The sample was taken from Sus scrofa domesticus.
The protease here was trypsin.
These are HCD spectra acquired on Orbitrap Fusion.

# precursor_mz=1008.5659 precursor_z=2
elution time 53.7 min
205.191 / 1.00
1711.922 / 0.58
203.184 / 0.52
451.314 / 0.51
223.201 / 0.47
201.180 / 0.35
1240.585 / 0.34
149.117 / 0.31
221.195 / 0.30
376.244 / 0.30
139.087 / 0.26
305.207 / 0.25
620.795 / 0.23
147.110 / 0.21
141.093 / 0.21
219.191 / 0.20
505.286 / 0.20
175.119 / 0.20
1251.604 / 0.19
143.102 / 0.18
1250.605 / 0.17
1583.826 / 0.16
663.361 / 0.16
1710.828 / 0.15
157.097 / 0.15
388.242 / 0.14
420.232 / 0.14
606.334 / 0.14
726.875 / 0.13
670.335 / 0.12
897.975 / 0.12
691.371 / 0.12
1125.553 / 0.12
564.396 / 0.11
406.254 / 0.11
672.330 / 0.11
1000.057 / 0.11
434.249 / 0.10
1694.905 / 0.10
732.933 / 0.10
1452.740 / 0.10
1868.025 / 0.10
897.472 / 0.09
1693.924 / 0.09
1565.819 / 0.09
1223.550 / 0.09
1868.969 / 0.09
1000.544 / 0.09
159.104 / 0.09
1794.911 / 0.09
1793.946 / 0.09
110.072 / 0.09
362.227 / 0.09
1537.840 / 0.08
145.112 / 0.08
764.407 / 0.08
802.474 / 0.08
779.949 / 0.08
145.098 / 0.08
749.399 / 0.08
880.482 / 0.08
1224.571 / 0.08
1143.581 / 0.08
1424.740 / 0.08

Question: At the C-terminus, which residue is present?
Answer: Lysine, K.

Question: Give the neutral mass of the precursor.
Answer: The value is 2015.117 Da, the product of (m/z − 1.00728) and 2.

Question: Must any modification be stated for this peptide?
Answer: The answer is yes: an iTRAQ 8-plex tag on the N-terminus and an iTRAQ 8-plex tag on K11.

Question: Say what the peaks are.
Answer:
y1 451.314
y2 564.396
b1 376.244
b2 505.286
b3 691.371
b6 1125.553
b7 1240.585
b7++ 620.795
b8++ 670.335
b9 1452.740
b9++ 726.875
b10 1565.819
b7-NH3 1223.550
a3 663.361
a9 1424.740
precursor-NH3++ 1000.057

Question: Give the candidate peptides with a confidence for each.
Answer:
  (itraq8)-AEWYRDDVLLK(itraq8) - 0.99

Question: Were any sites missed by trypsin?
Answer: Yes, 1; the enzyme did not cut after R5.

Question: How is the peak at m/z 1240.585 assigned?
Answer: The peak at m/z 1240.585 is b7: the first 7 residues (AEWYRDD), charge 1+.

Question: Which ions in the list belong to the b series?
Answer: b1, b2, b3, b6, b7, b8, b9 and b10.